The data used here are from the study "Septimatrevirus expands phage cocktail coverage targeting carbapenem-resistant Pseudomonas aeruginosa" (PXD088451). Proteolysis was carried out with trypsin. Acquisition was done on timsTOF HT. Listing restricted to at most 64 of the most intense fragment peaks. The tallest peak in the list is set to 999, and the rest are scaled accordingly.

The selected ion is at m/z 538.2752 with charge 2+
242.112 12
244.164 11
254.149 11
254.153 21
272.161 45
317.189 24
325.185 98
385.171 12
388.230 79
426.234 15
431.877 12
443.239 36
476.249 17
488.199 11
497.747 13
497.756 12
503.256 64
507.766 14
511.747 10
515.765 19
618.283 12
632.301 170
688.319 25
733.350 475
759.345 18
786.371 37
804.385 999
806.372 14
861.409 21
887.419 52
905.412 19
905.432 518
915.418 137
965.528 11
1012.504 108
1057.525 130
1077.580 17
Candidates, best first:
1) (+57.02)-LTATEDAAAR - 0.70
Observed mass: 1074.536 Da
Assignments: 804.385 (y8) | 905.432 (y9) | 733.350 (y7) | 632.301 (y6) | 325.185 (b3-H2O) | 388.230 (y4) | 503.256 (y5) | 887.419 (y9-H2O) | 272.161 (b2) | 786.371 (y8-H2O) | 688.319 (b6) | 317.189 (y3) | 759.345 (b7) | 426.234 (b4-H2O) | 254.149 (b2-H2O) | 244.164 (a2)